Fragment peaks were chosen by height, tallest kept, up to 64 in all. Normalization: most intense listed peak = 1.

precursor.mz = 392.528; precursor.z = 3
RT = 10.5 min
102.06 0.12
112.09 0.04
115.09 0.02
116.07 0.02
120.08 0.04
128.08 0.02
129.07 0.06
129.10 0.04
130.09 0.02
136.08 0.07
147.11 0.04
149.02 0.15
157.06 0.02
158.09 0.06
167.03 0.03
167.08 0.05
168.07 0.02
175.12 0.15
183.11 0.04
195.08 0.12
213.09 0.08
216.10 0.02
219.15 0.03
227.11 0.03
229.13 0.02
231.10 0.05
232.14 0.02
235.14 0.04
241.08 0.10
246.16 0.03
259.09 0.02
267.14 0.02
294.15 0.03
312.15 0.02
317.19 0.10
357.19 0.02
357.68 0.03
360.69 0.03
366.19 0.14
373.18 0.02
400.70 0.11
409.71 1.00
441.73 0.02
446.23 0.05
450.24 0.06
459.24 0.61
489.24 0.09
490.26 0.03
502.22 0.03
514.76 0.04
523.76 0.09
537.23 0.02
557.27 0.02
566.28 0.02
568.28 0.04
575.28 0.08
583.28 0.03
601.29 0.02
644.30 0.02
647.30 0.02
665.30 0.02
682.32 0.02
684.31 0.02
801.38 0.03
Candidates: {"EEVSREEAAR": 0.99}
Modified residues: none | Chemical formula: C46H78N16O20 | Share of listed intensity explained: 68% | Cleavages seen: 9 of 9 | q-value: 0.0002 | Neutral mass: 1174.562 Da | Order not fixed by the main ion series: none
Marked peaks: 175.12 y1; 246.16 y2; 317.19 y3; 446.23 y4; 575.28 y5; 366.19 y6 2+; 409.71 y7 2+; 459.24 y8 2+; 523.76 y9 2+; 259.09 b2; 601.29 b5; 158.09 y1-NH3; 229.13 y2-NH3; 557.27 y5-H2O; 357.19 y6-H2O 2+; 357.68 y6-NH3 2+; 801.38 y7-NH3; 400.70 y7-H2O 2+; 450.24 y8-H2O 2+; 514.76 y9-H2O 2+; 241.08 b2-H2O; 583.28 b5-H2O; 102.06 a1; 231.10 a2; 373.18 internal-SRE; 502.22 internal-SREE; 112.09 imm R-NH3

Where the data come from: Sample source (organism): Marchantia polymorpha. Sample conditions: run type: fraction series; material: thallus with rhizoids; pooled conditions: Tak-1, Tak-2, Mpfer-1, Mpmri-1; extract: strong cation exchange fractionation; fraction: SCX fraction 6. Protease: trypsin. Precursors were fragmented using HCD; instrument: Q Exactive Plus.